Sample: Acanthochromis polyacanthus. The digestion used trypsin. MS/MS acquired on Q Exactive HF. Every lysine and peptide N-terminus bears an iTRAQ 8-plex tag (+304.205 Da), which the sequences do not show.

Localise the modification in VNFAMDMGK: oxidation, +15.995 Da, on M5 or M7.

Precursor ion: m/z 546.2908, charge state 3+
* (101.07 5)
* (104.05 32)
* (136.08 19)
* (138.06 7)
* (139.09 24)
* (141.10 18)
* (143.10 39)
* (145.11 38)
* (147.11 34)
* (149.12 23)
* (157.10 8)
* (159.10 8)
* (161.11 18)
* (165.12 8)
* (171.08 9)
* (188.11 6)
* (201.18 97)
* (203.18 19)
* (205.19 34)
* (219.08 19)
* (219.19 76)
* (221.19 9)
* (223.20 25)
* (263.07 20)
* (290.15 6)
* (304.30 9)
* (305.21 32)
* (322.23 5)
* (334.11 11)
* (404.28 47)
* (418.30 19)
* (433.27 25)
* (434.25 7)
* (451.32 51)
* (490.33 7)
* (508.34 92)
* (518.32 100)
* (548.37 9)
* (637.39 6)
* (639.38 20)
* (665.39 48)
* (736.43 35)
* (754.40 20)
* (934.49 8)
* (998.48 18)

A modification at M5 accounts for y_3 at 639.38, y_4 at 754.40 and b_6 at 998.48, whereas one at M7 does not. M5 is the modified position, so the peptide reads VNFAM(+15.99)DMGK.

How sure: 99%
Identified fragments: 104.05 Imm-M, 219.08 int(AM(+15.99)), 263.07 int(M(+15.99)D), 305.21 whole tag, 334.11 int(AM(+15.99)D), 404.28 b_1, 451.32 y_1, 490.33 a_2, 508.34 y_2, 518.32 b_2, 637.39 a_3, 639.38 y_3, 665.39 b_3, 736.43 b_4, 754.40 y_4, 934.49 b_6-CH4SO, 998.48 b_6